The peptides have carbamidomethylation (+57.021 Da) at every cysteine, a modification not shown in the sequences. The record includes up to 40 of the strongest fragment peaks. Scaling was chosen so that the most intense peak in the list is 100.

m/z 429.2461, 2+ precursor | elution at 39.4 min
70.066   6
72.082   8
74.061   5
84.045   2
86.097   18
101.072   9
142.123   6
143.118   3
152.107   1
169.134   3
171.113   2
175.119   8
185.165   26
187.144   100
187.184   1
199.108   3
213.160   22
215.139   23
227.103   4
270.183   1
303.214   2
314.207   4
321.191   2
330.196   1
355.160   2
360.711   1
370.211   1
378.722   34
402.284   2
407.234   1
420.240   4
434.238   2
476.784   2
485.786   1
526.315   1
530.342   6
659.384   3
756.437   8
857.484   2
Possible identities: {"TPEQVKR": 0.99}
Modifications: none | Calculated mass: 856.4767 Da | Mass error: +1.1 ppm | Explained intensity: 34% | Protein's organism: Ectocarpus siliculosus | Neutral mass: 856.478 Da | Specificity: one end was not made by the enzyme | Order taken from the database: none
Ion assignments:
175.119 → y1
303.214 → y2
402.284 → y3
530.342 → y4
659.384 → y5
330.196 → y5^2
756.437 → y6
378.722 → y6^2
199.108 → b2
321.191 → y5-H2O^2
370.211 → y6-NH3^2
74.061 → a1
171.113 → a2
420.240 → prec-H2O^2
857.484 → prec
355.160 → internal PEQ
70.066 → imm P
72.082 → imm V
84.045 → imm E-H2O
101.072 → imm Q

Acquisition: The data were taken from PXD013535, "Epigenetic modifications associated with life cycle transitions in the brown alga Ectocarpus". Taxonomy: Ectocarpus siliculosus. The sample: strain: Ec32; material: histones from isolated nuclei; extract: acid-extracted histones, SDS-PAGE gel band, protease digest. The digest was prepared with trypsin. Instrument used: Q Exactive HF-X. Fragmentation used: HCD.